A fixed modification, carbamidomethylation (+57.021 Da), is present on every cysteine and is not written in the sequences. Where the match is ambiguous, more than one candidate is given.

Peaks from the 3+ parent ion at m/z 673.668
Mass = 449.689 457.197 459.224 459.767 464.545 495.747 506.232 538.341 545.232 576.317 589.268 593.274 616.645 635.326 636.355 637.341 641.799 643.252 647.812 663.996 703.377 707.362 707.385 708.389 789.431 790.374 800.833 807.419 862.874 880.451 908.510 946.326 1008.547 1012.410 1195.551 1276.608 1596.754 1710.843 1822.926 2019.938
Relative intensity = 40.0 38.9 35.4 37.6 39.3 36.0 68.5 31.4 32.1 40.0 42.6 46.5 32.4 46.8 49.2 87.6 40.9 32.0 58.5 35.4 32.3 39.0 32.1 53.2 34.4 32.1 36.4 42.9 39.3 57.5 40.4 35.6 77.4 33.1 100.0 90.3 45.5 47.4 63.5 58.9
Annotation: y6 = 707.385; y9 = 1008.547; y16++ = 880.451; b8++ = 449.689; b9++ = 506.232; y7-NH3 = 789.431; b11-H2O = 1195.551; b12-H2O++ = 647.812
Best hit: CVN[Deamidated]SEHGLLTTVAYQLGR
Confidence: 75%
Competing matches: other - 25%

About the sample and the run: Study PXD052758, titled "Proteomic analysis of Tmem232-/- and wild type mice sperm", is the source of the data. The sample was taken from Mus musculus. Sample details: material: sperm from caudal epididymis; time: 8 weeks old; multiplexed genotypes: Tmem232 knockout and wild type. Enzyme used for proteolysis: trypsin. Acquisition was done on timsTOF Pro. Charge deconvolution was applied to those fragments whose charge was readable.